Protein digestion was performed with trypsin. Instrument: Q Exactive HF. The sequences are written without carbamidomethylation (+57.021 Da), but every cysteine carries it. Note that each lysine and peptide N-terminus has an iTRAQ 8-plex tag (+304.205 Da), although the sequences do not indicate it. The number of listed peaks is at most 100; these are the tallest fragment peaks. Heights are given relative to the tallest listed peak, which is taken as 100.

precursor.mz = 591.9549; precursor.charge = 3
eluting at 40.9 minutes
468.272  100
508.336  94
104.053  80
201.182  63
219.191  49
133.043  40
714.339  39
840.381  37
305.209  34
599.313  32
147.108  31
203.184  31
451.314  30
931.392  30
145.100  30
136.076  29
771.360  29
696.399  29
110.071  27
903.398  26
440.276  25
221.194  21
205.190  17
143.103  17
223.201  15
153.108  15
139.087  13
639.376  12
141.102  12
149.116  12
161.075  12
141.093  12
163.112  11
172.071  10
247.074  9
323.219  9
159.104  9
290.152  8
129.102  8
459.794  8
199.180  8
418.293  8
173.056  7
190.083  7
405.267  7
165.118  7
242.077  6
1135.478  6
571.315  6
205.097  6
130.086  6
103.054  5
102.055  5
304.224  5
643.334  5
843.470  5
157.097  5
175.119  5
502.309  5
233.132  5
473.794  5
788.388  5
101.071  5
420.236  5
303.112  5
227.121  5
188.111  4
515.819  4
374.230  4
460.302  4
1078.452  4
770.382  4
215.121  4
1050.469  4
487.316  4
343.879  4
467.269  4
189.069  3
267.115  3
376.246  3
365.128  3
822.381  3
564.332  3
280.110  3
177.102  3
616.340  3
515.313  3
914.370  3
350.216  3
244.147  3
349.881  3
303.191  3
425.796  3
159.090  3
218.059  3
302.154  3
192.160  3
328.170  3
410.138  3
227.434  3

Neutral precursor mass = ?
M = (m/z − 1.00728) × 3 = 1772.843 Da.

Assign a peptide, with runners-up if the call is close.
YMDGCFGMGK
How sure: firm
Next best: none

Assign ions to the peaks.
104.05 immonium M, 133.04 immonium C(cam), 136.08 immonium Y, 161.08 int GM-CO, 173.06 int DG, 177.10 int FG-CO, 189.07 int GM, 205.10 int FG, 218.06 int GC, 247.07 int MD, 305.21 whole tag, 365.13 int GCF, 440.28 a1, 451.31 y1, 468.27 b1, 508.34 y2, 571.32 a2, 599.31 b2, 639.38 y3, 696.40 y4, 714.34 b3, 771.36 b4, 843.47 y5, 903.40 a5, 931.39 b5, 1050.47 a6, 1078.45 b6, 1135.48 b7

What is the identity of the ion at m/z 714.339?
The peak at m/z 714.339 comes from b3, that is, the first 3 residues (YMD), charge 1+.

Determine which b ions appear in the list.
b1, b2, b3, b4, b5, b6 and b7.

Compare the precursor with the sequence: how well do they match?
A theoretical m/z of 591.9576 puts the error at -4.5 ppm.